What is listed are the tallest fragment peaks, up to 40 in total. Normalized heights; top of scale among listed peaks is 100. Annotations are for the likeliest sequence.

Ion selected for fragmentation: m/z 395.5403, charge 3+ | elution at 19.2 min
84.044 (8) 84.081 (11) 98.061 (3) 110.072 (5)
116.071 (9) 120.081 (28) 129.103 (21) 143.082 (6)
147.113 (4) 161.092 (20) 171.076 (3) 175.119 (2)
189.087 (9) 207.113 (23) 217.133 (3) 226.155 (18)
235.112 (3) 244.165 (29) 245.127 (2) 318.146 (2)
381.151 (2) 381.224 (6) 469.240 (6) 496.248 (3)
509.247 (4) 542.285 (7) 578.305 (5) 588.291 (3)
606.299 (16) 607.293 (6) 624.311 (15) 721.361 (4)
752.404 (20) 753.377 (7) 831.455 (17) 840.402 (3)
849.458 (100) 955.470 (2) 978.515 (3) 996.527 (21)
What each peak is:
m/z 147.113: y1
m/z 244.165: y2
m/z 381.224: y3
m/z 496.248: y4
m/z 624.311: y5
m/z 752.404: y6
m/z 849.458: y7
m/z 996.527: y8
m/z 542.285: y9++
m/z 189.087: b2
m/z 129.103: y1-H2O
m/z 226.155: y2-H2O
m/z 606.299: y5-H2O
m/z 831.455: y7-H2O
m/z 978.515: y8-H2O
m/z 171.076: b2-H2O
m/z 318.146: b3-H2O
m/z 161.092: a2
m/z 217.133: int. FP-CO
m/z 245.127: int. FP
m/z 381.151: int. QDH
m/z 469.240: int. PKQD
m/z 509.247: int. KQDH
m/z 84.044: imm. Q-NH3
m/z 84.081: imm. K-NH3
m/z 110.072: imm. H
m/z 120.081: imm. F
Ranking: {"TSFPKQDHPK": "high, 99%"}
PTMs: none
Chemical formula: C53H81N15O16
Intensity explained: 84%
Bond coverage: 9 of 9
Protein: Lysosomal-trafficking regulator (LYST, Q99698)
Protein positions: 193-202
Precursor neutral mass: 1183.599 Da

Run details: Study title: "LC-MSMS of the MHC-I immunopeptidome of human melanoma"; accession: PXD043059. The sample derives from Homo sapiens. Protease treatment was omitted before the peptides were measured. The instrument was orbitrap.